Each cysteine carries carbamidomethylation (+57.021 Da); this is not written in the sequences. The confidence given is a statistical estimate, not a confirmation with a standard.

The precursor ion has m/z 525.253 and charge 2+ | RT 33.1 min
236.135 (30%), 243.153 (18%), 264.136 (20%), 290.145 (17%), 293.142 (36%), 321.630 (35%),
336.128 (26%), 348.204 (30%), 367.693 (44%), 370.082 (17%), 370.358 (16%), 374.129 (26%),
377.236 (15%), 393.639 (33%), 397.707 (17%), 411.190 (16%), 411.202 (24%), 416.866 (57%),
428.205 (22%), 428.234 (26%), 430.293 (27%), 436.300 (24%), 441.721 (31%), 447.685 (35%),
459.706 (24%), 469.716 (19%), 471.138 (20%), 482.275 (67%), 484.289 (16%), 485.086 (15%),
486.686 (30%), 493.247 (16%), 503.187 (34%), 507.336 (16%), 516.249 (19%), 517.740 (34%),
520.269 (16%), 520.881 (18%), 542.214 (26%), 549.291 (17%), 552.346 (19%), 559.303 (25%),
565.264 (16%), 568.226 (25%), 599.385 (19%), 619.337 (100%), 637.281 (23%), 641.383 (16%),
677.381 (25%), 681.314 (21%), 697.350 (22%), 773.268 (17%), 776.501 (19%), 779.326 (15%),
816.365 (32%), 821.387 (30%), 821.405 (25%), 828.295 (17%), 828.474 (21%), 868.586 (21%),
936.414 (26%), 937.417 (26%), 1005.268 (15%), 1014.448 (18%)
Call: IDSDHLGHR
Assignment confidence: 99%
Mods: none; Share of listed intensity explained: 25%; Bond coverage: 6 of 8; Precursor neutral mass: 1048.491 Da; Specificity: one end was not made by the enzyme
Assigned peaks:
236.135 (30%) none, 243.153 (18%) none, 264.136 (20%) none, 290.145 (17%) none, 293.142 (36%) none, 321.630 (35%) none,
336.128 (26%) none, 348.204 (30%) none, 367.693 (44%) y6++, 370.082 (17%) none, 370.358 (16%) none, 374.129 (26%) none,
377.236 (15%) none, 393.639 (33%) none, 397.707 (17%) none, 411.190 (16%) none, 411.202 (24%) y7++, 416.866 (57%) none,
428.205 (22%) none, 428.234 (26%) none, 430.293 (27%) none, 436.300 (24%) none, 441.721 (31%) none, 447.685 (35%) none,
459.706 (24%) y8-H2O++, 469.716 (19%) none, 471.138 (20%) none, 482.275 (67%) y4, 484.289 (16%) none, 485.086 (15%) none,
486.686 (30%) none, 493.247 (16%) none, 503.187 (34%) none, 507.336 (16%) none, 516.249 (19%) parent-H2O++, 517.740 (34%) none,
520.269 (16%) none, 520.881 (18%) none, 542.214 (26%) none, 549.291 (17%) none, 552.346 (19%) none, 559.303 (25%) none,
565.264 (16%) none, 568.226 (25%) b5, 599.385 (19%) none, 619.337 (100%) y5, 637.281 (23%) none, 641.383 (16%) none,
677.381 (25%) none, 681.314 (21%) b6, 697.350 (22%) none, 773.268 (17%) none, 776.501 (19%) none, 779.326 (15%) none,
816.365 (32%) none, 821.387 (30%) none, 821.405 (25%) y7, 828.295 (17%) none, 828.474 (21%) none, 868.586 (21%) none,
936.414 (26%) y8, 937.417 (26%) y8 isotope, 1005.268 (15%) none, 1014.448 (18%) none

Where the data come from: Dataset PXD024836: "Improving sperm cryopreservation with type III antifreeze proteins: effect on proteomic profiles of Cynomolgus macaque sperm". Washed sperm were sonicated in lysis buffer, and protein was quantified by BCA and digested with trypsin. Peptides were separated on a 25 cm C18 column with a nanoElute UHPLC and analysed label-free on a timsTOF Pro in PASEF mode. Sample conditions: organism: Macaca fascicularis; material: sperm. Proteins were subjected to digestion with trypsin. The peptides were measured on timsTOF Pro.